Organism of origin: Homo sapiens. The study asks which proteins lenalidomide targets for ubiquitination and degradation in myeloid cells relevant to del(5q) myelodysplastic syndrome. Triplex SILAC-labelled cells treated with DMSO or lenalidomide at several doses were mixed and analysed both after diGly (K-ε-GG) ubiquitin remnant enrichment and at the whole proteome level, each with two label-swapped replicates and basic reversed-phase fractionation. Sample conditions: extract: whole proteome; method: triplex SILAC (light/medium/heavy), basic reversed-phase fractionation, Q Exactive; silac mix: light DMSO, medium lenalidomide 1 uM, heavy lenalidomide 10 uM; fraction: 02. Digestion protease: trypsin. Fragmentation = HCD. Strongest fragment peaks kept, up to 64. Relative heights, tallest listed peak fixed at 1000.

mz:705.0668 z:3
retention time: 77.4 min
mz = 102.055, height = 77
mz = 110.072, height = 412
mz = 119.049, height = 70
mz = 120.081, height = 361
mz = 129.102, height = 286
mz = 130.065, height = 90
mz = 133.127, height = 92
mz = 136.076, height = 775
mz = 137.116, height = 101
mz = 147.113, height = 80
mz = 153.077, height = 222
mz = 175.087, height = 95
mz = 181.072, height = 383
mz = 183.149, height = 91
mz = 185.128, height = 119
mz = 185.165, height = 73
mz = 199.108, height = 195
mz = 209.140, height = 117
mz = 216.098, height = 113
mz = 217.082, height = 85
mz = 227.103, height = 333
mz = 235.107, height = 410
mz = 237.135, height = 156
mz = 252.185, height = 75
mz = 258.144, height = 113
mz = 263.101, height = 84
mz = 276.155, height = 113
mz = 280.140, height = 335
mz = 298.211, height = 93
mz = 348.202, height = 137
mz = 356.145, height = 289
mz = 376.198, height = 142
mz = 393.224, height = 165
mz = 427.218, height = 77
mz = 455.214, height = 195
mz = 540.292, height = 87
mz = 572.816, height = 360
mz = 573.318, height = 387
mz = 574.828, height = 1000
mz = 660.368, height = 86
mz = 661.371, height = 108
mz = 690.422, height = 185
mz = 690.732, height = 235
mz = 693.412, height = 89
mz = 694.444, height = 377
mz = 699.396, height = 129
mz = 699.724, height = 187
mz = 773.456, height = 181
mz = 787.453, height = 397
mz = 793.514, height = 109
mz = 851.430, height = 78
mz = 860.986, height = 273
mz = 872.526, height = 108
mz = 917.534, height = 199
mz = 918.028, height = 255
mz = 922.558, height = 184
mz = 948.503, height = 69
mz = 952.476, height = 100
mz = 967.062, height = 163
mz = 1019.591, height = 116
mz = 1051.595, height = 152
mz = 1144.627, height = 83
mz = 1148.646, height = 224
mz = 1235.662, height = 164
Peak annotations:
y(1) 147.113
y(2) 276.155
y(5) 660.368
y(6) 773.456
y(7) 872.526
y(8) 1019.591
y(9) 1148.646
y(9)(2+) 574.828
y(10) 1235.662
y(13)(2+) 787.453
y(14)(2+) 860.986
y(15)(2+) 917.534
y(16)(2+) 967.062
b(1) 181.072
b(2) 280.140
b(3) 393.224
b(4) 540.292
y(1)-18 129.102
y(2)-18 258.144
a(1) 153.077
precursor-17(3+) 699.396
SE internal 217.082
immonium E 102.055
immonium H 110.072
immonium F 120.081
y(15)(2+) iso1 918.028
Top candidate: [Carbamyl]-HVLFPLKSEFVILRDEK
ID confidence: near certain, 99%
Modifications: carbamylation on the N-terminus
Molecular formula: C99H157N25O26
Theoretical neutral mass: 2112.1732 Da
Precursor mass error: +2.6 ppm
Bond coverage: 12 of 16
Source protein: Tyrosine--tRNA ligase, cytoplasmic (YARS1, P54577)
Position in protein: 266-282
Order not shown by the fragments: P5-K7, L13-D15